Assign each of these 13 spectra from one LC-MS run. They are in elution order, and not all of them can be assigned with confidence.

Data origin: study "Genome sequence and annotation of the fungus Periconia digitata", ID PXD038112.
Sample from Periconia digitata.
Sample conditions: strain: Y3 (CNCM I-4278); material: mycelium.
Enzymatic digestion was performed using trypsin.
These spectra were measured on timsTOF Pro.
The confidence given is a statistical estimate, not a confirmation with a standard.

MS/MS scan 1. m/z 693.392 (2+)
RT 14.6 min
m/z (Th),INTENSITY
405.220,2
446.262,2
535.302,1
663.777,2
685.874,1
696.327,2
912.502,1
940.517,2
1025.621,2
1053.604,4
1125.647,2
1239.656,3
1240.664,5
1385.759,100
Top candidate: LGNRPTTSILADK
How sure: 80%
Observed mass: 1384.769 Da
Annotation:
* 405.220 = b8-H2O++
* 446.262 = y4
* 940.517 = b9
* 1053.604 = b10
* 1239.656 = b12
* 1240.664 = b12 13C

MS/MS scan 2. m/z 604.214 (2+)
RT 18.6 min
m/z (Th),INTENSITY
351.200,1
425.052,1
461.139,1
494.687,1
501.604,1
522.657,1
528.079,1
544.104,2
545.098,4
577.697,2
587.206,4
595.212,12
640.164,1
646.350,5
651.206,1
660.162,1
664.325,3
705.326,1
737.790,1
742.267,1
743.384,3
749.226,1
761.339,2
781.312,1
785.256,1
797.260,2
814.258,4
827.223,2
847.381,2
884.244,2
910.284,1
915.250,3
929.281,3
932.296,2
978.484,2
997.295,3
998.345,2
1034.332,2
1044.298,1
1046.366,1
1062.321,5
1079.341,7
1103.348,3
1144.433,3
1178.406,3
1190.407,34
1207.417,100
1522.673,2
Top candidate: NFDNPESGFK with an iron(III) ion in place of three protons (+52.911 Da) (unlocalised)
How sure: 25%
Observed mass: 1206.413 Da
Annotation:
* 351.200 = y3
* 544.104 = b4
* 595.212 = prec-H2O++
* 664.325 = y6
* 761.339 = y7-NH3
* 929.281 = y8-NH3
* 1044.298 = b9-NH3
* 1207.417 = prec

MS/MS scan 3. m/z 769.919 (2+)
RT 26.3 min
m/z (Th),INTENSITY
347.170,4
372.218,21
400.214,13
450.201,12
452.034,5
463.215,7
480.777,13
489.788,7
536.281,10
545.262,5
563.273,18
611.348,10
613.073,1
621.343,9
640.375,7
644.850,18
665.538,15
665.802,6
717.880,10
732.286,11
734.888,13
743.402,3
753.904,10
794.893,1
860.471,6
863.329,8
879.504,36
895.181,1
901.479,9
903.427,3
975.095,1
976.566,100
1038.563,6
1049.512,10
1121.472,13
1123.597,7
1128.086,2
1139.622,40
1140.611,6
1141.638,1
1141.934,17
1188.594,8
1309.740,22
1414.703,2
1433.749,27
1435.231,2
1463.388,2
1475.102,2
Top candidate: TQGIYPLQNIHVR
How sure: 80%
Observed mass: 1537.823 Da
Annotation:
* 372.218 = a4
* 400.214 = b4
* 545.262 = b5-H2O
* 563.273 = b5
* 621.343 = y5-NH3
* 879.504 = y7
* 901.479 = b8
* 976.566 = y8
* 1139.622 = y9
* 1309.740 = y11

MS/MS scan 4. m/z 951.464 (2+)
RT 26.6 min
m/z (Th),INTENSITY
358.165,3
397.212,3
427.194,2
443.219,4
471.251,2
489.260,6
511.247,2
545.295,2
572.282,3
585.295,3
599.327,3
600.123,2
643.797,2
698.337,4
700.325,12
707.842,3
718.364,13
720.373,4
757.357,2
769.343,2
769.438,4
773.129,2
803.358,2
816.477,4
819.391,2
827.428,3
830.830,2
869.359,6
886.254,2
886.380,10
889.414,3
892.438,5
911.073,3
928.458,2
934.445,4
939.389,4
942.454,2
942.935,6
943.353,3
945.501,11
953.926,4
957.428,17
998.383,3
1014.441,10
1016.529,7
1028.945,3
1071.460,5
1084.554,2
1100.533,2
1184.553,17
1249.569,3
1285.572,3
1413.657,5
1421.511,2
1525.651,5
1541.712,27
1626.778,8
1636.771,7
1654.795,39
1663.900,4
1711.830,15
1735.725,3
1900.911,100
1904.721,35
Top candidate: QTNVQEGEAGGITQQIGAT
How sure: 99%
Monoisotopic mass: 1900.9126 Da
Protein's organism: Periconia digitata
Observed mass: 1900.913 Da
Annotation:
* 443.219 = b4
* 471.251 = y5-H2O
* 489.260 = y5
* 700.325 = b6
* 718.364 = y7
* 757.357 = b7
* 869.359 = b8-NH3
* 886.380 = b8
* 928.458 = y10-NH3
* 942.454 = prec-H2O++
* 942.935 = prec-NH3++
* 945.501 = y10
* 957.428 = b9
* 1014.441 = b10
* 1016.529 = y11
* 1071.460 = b11
* 1184.553 = b12
* 1413.657 = b14
* 1541.712 = b15
* 1636.771 = b16-H2O
* 1654.795 = b16
* 1711.830 = b17

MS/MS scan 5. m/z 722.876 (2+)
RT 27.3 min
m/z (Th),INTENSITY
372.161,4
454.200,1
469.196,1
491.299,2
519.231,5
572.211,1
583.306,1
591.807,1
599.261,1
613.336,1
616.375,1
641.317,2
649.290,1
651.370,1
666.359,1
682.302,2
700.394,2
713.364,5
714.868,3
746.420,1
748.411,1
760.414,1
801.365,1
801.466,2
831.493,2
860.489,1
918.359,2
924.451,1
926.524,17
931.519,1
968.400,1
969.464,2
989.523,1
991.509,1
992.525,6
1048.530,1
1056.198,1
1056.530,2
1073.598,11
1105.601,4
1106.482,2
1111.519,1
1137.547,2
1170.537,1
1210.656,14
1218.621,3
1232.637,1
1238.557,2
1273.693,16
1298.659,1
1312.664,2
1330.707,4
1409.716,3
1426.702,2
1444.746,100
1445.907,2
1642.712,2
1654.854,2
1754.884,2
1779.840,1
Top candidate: YAHFPINVNIEK
How sure: 75%
Observed mass: 1443.737 Da
Annotation:
* 372.161 = b3
* 519.231 = b4
* 641.317 = b11-NH3++
* 926.524 = y8
* 1056.530 = b9
* 1073.598 = y9
* 1210.656 = y10
* 1298.659 = b11

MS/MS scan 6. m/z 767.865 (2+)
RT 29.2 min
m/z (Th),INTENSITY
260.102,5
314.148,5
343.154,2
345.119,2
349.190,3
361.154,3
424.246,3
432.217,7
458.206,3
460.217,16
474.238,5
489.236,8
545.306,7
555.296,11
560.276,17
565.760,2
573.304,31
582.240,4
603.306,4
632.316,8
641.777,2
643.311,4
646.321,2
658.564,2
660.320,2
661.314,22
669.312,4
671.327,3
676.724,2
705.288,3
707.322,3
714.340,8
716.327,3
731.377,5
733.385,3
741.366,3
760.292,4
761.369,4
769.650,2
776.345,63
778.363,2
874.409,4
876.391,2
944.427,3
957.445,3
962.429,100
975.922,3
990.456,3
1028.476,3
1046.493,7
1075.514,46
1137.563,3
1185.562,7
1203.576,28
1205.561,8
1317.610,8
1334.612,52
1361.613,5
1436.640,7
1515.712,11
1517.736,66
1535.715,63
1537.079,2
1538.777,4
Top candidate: VTMQLWDTAGQER
How sure: 99%
Monoisotopic mass: 1533.7246 Da
Protein's organism: Periconia digitata
Observed mass: 1533.715 Da
Annotation:
* 314.148 = b3-H2O
* 361.154 = int(TMQ)
* 432.217 = y3
* 460.217 = b4
* 474.238 = int(TMQL)
* 489.236 = y4
* 545.306 = a5
* 555.296 = b5-H2O
* 560.276 = y5
* 573.304 = b5
* 643.311 = y6-H2O
* 741.366 = b6-H2O
* 776.345 = y7
* 874.409 = b7
* 944.427 = y8-H2O
* 957.445 = b8-H2O
* 962.429 = y8
* 1028.476 = b9-H2O
* 1046.493 = b9
* 1075.514 = y9
* 1185.562 = y10-H2O
* 1203.576 = y10
* 1334.612 = y11

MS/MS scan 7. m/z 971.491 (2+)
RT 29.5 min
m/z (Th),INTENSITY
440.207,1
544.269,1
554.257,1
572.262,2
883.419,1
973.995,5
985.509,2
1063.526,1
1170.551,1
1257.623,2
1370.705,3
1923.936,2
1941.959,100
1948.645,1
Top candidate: NDGATILSQMEITNHVAK
How sure: 60%
Observed mass: 1940.967 Da
Annotation:
* 544.269 = a6
* 554.257 = b6-H2O
* 572.262 = b6
* 883.419 = b9-NH3
* 1257.623 = y11
* 1370.705 = y12
* 1941.959 = prec

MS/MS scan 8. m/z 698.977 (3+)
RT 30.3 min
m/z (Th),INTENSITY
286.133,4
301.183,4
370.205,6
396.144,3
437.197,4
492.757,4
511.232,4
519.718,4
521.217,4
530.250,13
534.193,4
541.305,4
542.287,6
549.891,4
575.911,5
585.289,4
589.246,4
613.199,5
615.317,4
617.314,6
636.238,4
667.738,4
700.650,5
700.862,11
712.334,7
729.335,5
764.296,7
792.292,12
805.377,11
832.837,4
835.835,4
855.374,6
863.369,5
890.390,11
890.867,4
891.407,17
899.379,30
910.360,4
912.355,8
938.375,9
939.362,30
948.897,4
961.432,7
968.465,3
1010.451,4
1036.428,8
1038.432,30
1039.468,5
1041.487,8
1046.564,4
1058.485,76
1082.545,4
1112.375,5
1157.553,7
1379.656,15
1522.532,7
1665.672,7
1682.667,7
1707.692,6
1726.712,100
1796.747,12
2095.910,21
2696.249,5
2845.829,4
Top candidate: AGAVAPGDVFVPAGNTGMEPGK + an iron(III) ion in place of three protons (+52.911 Da) (site open)
How sure: 40%
Observed mass: 2093.909 Da
Annotation:
* 301.183 = y3
* 370.205 = b5
* 437.197 = y9-NH3++
* 863.369 = y17++
* 890.390 = y9
* 961.432 = y10
* 1058.485 = y11
* 1157.553 = y12
* 1665.672 = b18
* 1707.692 = y17-H2O
* 1796.747 = y18

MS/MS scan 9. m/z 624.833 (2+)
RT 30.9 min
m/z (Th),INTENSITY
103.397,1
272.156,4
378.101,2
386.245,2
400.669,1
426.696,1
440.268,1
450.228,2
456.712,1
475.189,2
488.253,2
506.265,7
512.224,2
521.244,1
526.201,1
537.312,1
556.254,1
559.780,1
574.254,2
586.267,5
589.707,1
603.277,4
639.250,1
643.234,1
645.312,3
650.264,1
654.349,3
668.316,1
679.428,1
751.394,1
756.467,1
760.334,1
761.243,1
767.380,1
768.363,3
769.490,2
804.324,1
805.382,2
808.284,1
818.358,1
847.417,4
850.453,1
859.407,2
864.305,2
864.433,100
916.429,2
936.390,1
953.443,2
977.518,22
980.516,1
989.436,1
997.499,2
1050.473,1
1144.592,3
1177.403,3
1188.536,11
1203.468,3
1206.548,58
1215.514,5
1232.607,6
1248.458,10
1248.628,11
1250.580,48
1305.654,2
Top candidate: TAVLPNFPYAR
How sure: 30%
Observed mass: 1247.651 Da
Annotation:
* 272.156 = b3
* 506.265 = y4
* 767.380 = y6
* 847.417 = y7-NH3
* 864.433 = y7
* 977.518 = y8

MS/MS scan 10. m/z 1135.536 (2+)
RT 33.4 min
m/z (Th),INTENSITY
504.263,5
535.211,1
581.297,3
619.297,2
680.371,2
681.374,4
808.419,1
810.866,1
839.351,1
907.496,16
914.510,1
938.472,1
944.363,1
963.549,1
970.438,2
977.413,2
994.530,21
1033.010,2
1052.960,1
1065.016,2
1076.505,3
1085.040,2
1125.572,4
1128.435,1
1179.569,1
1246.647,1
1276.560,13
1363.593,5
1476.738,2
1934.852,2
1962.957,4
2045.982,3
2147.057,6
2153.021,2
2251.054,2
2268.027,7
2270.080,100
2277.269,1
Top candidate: HGSVSIVGAVSPPGGDFSDPVTTS
How sure: 90%
Monoisotopic mass: 2269.0863 Da
Protein's organism: Periconia digitata
Observed mass: 2269.057 Da
Annotation:
* 504.263 = y5
* 581.297 = b6
* 619.297 = y6
* 680.371 = b7
* 808.419 = b9
* 907.496 = b10
* 994.530 = b11
* 1276.560 = y13
* 1363.593 = y14
* 1962.957 = b21
* 2045.982 = b22-H2O
* 2147.057 = b23-H2O
* 2270.080 = prec

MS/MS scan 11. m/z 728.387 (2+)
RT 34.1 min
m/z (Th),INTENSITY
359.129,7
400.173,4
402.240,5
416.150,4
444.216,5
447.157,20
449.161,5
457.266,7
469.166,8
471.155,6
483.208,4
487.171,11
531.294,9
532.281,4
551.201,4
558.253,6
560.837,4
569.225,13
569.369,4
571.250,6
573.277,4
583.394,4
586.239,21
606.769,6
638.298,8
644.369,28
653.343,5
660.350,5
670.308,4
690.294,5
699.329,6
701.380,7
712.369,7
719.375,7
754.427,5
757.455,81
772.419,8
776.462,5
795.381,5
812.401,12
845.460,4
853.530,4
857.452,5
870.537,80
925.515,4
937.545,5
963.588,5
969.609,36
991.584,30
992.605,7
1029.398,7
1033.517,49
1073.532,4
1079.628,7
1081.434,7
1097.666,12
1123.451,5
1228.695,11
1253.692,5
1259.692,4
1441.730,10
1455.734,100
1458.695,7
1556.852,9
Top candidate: ADN[Deamidated]GQVILLENLR
How sure: 95%
Monoisotopic mass: 1454.7729 Da
Protein's organism: Periconia digitata
Observed mass: 1454.759 Da
Annotation:
* 402.240 = y3
* 469.166 = b5-H2O
* 487.171 = b5
* 531.294 = y4
* 558.253 = a6
* 569.225 = b6-NH3
* 586.239 = b6
* 644.369 = y5
* 699.329 = b7
* 719.375 = prec-H2O++
* 757.455 = y6
* 795.381 = b8-NH3
* 812.401 = b8
* 853.530 = y7-NH3
* 870.537 = y7
* 925.515 = b9
* 969.609 = y8
* 1097.666 = y9

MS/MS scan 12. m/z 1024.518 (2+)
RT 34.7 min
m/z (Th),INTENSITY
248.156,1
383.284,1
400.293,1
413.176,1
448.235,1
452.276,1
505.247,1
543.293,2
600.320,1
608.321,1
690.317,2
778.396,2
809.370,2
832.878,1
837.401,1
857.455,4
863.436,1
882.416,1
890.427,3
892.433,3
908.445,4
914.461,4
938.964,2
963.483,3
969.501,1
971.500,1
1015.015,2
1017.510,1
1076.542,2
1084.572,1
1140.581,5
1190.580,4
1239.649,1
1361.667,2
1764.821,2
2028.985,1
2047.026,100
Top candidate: VAIVC[Carbamidomethyl]GSGLGGLADTVEAETK isolated at M+1
How sure: 99%
Monoisotopic mass: 2046.0303 Da
Protein's organism: Periconia digitata
Observed mass: 2047.021 Da (M+1 peak)
Annotation:
* 248.156 = y2
* 448.235 = y4
* 543.293 = b5
* 600.320 = b6
* 832.878 = y17++
* 857.455 = b9
* 882.416 = y18++
* 892.433 = y8
* 914.461 = b10
* 938.964 = y19++
* 971.500 = b11
* 1015.015 = prec-H2O++
* 1076.542 = y10
* 1084.572 = b12
* 1190.580 = y12
* 2047.026 = prec

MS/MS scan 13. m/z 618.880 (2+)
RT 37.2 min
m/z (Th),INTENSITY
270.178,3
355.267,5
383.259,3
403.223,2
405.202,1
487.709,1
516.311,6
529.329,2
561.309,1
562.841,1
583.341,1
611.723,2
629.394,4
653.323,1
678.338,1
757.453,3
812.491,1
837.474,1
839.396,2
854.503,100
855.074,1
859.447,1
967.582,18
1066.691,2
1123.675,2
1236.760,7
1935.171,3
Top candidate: LGVLPQLIIDR
How sure: 99%
Monoisotopic mass: 1235.7602 Da
Protein's organism: Periconia digitata
Observed mass: 1235.745 Da
Annotation:
* 270.178 = b3
* 355.267 = a4
* 383.259 = b4
* 403.223 = y3
* 516.311 = y4
* 629.394 = y5
* 757.453 = y6
* 837.474 = y7-NH3
* 854.503 = y7
* 967.582 = y8
* 1123.675 = y10
* 1236.760 = prec